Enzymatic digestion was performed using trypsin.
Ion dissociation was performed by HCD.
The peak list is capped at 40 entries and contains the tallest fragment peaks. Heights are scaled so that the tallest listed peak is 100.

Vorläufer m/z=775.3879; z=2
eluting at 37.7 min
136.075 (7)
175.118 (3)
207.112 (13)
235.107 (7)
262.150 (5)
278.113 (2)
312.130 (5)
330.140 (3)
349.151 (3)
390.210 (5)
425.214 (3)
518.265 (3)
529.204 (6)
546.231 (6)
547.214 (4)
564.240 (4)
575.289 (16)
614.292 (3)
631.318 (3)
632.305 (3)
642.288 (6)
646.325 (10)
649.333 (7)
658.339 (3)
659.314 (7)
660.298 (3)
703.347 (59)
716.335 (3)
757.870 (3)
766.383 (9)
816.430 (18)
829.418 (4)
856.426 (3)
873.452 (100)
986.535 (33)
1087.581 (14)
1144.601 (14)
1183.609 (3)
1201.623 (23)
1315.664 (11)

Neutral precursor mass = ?
In daltons, 1548.761, from (m/z − 1.00728) × 2.

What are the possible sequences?
* AYNGGTIGLGAGQQSR (0.99)

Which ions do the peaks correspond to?
136.075 [Imm-Y], 175.118 [y1], 207.112 [a2], 235.107 [b2], 262.150 [y2], 278.113 [int. YN], 330.140 [int. NGGT], 349.151 [b3], 390.210 [y3], 518.265 [y4], 546.231 [b6-H2O], 547.214 [b6-NH3], 564.240 [b6], 575.289 [y5], 646.325 [y6], 649.333 [y14-H2O 2+], 658.339 [y14 2+], 659.314 [b7-H2O], 660.298 [b7-NH3], 703.347 [y7], 716.335 [b8-H2O], 766.383 [parent-H2O 2+], 816.430 [y8], 829.418 [b9-H2O], 856.426 [y9-NH3], 873.452 [y9], 986.535 [y10], 1087.581 [y11], 1144.601 [y12], 1183.609 [y13-H2O], 1201.623 [y13], 1315.664 [y14]